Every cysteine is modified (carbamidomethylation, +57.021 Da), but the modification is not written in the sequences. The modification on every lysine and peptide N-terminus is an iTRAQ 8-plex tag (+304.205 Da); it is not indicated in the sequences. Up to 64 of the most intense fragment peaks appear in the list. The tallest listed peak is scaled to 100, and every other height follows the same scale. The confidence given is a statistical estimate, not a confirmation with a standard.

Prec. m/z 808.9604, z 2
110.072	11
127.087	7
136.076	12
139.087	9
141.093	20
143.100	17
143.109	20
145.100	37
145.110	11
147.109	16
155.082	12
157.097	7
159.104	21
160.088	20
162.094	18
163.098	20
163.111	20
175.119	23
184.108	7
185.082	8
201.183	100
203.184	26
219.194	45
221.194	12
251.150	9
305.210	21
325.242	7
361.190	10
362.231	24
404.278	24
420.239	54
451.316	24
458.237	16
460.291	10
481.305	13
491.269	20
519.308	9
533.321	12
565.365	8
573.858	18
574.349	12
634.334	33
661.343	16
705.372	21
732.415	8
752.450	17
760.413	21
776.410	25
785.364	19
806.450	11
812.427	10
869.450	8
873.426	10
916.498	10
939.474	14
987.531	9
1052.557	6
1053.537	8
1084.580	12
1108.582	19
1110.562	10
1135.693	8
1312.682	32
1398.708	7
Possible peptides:
#1 DVDAAYLNK: 99%
PTMs: only the fixed ones; Molecular formula: C58[13C]14H117N17[15N]2O22; Precursor error: +1.9 ppm; Explained intensity: 18%; Species: Homo sapiens; Measured neutral mass: 1615.906 Da
Assignments: imm Y (136.076), b_1 (420.239), y_1 (451.316), b_2 (519.308), y_2 (565.365), b_3 (634.334), b_4 (705.372), b_5 (776.410), b_6 (939.474), b_7 (1052.557)

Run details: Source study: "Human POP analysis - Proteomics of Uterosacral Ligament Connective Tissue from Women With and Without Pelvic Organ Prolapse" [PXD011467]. This sample is of Homo sapiens origin. Experimental condition: material: uterosacral ligament connective tissue. Protein digestion was performed with trypsin. Spectra from Q Exactive.